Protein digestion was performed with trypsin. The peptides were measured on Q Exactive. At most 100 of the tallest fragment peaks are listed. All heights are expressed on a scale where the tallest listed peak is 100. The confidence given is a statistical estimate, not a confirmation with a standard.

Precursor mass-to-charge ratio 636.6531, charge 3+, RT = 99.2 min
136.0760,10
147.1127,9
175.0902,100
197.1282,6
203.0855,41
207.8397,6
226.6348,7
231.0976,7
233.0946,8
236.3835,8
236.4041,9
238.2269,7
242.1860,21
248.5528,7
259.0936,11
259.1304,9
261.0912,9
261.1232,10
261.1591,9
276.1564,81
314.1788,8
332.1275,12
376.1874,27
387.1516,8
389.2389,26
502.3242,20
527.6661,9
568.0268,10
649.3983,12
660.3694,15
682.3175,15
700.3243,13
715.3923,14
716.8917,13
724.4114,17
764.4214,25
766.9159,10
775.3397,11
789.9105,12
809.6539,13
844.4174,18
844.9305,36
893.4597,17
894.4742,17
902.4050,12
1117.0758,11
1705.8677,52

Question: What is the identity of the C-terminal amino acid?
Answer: E, that is, glutamate.

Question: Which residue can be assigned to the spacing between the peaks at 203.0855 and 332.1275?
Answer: The spacing of 129.0420 matches glutamate (E), whose residue mass is 129.0426.

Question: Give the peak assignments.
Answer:
- 175.0902: a2
- 276.1564: y2
- 1705.8677: y14
- 203.0855: b2
- 844.9305: y14-NH3^2
- 376.1874: DFL internal
- 389.2389: y3
- 764.4214: y6
- 242.1860: IK internal
- 502.3242: y4
- 893.4597: y7
- 660.3694: y11^2
- 715.3923: y12-H2O^2
- 902.4050: b8
- 649.3983: y5
- 332.1275: b3
- 259.0936: EE internal
- 259.1304: y2-NH3
- 261.0912: ME internal
- 261.1591: FL internal
- 233.0946: ME-CO internal
- 387.1516: EEQ internal
- 231.0976: EE-CO internal

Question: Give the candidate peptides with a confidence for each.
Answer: AMEEQGKQLEDFLIKE
Confidence: 99%